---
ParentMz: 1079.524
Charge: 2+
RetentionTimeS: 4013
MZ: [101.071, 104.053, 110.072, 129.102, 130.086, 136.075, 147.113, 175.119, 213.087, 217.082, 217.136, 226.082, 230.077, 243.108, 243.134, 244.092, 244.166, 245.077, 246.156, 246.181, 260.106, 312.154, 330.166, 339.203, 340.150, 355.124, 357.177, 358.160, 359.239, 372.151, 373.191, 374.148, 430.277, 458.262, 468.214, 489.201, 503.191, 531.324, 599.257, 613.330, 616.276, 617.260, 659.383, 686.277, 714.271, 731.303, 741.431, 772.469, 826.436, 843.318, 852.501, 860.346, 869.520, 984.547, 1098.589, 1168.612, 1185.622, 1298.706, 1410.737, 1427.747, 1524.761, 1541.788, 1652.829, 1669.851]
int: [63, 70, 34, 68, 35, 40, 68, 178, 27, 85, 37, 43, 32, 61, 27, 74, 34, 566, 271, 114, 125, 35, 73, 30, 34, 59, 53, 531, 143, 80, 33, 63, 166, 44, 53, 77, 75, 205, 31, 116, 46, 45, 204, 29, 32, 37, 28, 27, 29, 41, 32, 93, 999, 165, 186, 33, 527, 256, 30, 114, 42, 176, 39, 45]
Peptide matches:
#1 DEIMQNELSNDPIQTAIAR, probability 0.99
Mods: none | Monoisotopic mass: 2157.0372 Da | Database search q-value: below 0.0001 | Order taken from the database: D1-E2
Fragment matches:
101.071: imm. Q
104.053: imm. M
175.119: y1
213.087: int(DP)
217.082: a2
226.082: int(NE-H2O)
230.077: int(ND)
243.108: int(QN)
243.134: int(EI)
244.092: int(NE)
245.077: b2
246.156: y2
260.106: int(MQ)
330.166: a3
339.203: int(PIQ)
340.150: b3-H2O
357.177: int(NEL)
358.160: b3
359.239: y3
372.151: int(QNE)
373.191: int(IMQ)
374.148: int(MQN)
430.277: y4
489.201: b4
503.191: int(MQNE)
531.324: y5
617.260: b5
659.383: y6
714.271: b6-NH3
731.303: b6
772.469: y7
843.318: b7-NH3
852.501: y8-NH3
860.346: b7
869.520: y8
984.547: y9
1098.589: y10
1185.622: y11
1298.706: y12
1427.747: y13
1524.761: y14-NH3
1541.788: y14
1652.829: y15-NH3
1669.851: y15

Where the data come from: The biological source of the sample is Drosophila melanogaster. Protein cleavage by trypsin. The instrument in this experiment was Q Exactive; ions were fragmented by HCD.